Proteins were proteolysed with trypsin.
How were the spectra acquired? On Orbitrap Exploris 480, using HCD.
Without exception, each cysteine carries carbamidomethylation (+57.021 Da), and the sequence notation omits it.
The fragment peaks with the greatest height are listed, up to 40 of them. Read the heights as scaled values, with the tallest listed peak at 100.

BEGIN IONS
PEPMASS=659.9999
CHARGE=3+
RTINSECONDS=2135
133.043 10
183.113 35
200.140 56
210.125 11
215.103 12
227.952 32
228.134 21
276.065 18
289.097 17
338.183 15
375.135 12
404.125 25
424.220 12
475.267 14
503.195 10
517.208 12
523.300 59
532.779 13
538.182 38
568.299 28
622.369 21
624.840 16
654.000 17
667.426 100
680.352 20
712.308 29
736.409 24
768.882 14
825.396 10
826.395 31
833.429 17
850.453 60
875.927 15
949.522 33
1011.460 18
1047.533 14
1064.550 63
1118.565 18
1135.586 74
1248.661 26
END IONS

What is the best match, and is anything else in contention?
QVVDCQLADVNNVGKYR
How sure: 99%

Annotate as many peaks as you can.
133.043 → C(cam) immonium
200.140 → a2
210.125 → b2-H2O
215.103 → VD internal
228.134 → b2
276.065 → DC internal
289.097 → CQ internal
338.183 → y2
375.135 → VDC internal
404.125 → DCQ internal
424.220 → b4-H2O
475.267 → y8(2+)
503.195 → VDCQ internal
517.208 → DCQL internal
523.300 → y4
532.779 → y9(2+)
568.299 → y10(2+)
622.369 → y5
624.840 → y11(2+)
654.000 → prec-H2O(3+)
680.352 → y12-NH3(2+)
712.308 → b6-H2O
736.409 → y6
768.882 → y13(2+)
825.396 → b7-H2O
826.395 → y14(2+)
833.429 → y7-NH3
850.453 → y7
875.927 → y15(2+)
949.522 → y8
1011.460 → b9-H2O
1047.533 → y9-NH3
1064.550 → y9
1118.565 → y10-NH3
1135.586 → y10
1248.661 → y11

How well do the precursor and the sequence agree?
Theory gives m/z 659.9985; the error is then +2.1 ppm.

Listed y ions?
y2, y4, y5, y6, y7, y8, y9, y10, y11, y13, y14 and y15.

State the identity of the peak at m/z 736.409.
The peak at m/z 736.409 is assigned to y6, which represents the last 6 residues (NVGKYR), charge 1+.